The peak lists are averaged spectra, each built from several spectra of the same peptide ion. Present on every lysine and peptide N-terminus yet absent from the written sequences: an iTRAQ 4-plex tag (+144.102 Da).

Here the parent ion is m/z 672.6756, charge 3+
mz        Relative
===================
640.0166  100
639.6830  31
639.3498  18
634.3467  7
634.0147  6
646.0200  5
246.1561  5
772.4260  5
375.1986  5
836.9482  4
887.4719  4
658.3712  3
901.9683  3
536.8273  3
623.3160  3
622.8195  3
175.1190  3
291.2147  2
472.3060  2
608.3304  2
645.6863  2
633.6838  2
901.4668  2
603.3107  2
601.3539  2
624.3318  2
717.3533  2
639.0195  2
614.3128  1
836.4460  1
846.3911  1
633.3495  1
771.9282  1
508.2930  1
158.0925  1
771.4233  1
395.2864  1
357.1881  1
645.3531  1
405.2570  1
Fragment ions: 158.0925: y1-NH3 | 175.1190: y1 | 246.1561: y2 | 357.1881: y3-H2O | 375.1986: y3 | 472.3060: b5-H3PO4 2+ | 536.8273: b6-H3PO4 2+ | 601.3539: b7-H3PO4 2+ | 603.3107: y5 | 640.0166: precursor-H3PO4 3+ | 658.3712: b8-H3PO4 2+ | 717.3533: y6 | 772.4260: b10-H3PO4 2+ | 836.9482: b11-H3PO4 2+ | 846.3911: y7
Peptide candidates:
  KQKGS(ph)EENLDEAR	99%
Modifications: phosphorylation on S5
Elemental formula: C72[13C]9H139N23[15N]3O31P
Calculated monoisotopic mass: 2015.0050 Da
Backbone bonds with an ion: 6 of 12
Order taken from the database: K1-E6, L9-D10

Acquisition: This one is from Plasmodium falciparum. Fragmented using HCD.